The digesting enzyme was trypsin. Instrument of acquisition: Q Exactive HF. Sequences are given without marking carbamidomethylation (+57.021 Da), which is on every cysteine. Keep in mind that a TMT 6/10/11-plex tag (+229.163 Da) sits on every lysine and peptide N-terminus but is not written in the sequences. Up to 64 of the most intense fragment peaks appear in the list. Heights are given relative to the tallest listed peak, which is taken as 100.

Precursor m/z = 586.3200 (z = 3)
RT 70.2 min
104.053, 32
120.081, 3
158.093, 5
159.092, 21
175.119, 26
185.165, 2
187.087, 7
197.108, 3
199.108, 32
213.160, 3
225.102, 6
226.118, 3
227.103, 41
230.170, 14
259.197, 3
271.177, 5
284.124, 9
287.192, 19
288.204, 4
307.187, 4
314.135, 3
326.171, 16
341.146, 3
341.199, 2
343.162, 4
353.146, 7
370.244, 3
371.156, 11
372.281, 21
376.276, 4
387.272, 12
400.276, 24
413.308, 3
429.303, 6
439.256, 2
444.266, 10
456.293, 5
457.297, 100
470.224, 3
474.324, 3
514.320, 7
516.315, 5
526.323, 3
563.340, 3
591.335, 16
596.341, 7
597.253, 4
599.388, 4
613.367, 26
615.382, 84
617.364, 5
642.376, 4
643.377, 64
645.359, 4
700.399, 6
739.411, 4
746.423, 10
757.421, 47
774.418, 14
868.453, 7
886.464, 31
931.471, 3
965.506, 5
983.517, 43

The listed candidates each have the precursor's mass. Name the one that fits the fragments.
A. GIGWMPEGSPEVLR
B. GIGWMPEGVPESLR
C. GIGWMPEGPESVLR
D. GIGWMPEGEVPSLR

Option A: GIGWMPEGSPEVLR. Matched b and y fragment ions: 15 for A, 11 for B, 12 for C and 11 for D.

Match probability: 90%
Fragment assignments:
ion	m/z
imm M	104.05
y1-NH3	158.09
imm W	159.09
y1	175.12
VL-CO internal	185.17
PE-CO internal	199.11
VL internal	213.16
PE internal	227.10
tag ion	230.17
a1	259.20
y2-NH3	271.18
PEG internal	284.12
b1	287.19
y2	288.20
y5++	307.19
SPE internal	314.14
PEV internal	326.17
y3-NH3	370.24
PEGS internal	371.16
a2	372.28
y3	387.27
b2	400.28
a3	429.30
PEVL internal	439.26
b3	457.30
y4	516.32
y5-NH3	596.34
PEGSPE internal	597.25
y5	613.37
a4	615.38
b4	643.38
y6	700.40
y7-H2O	739.41
a5	746.42
y7	757.42
b5	774.42
y8-H2O	868.45
y8	886.46
y9-H2O	965.51
y9	983.52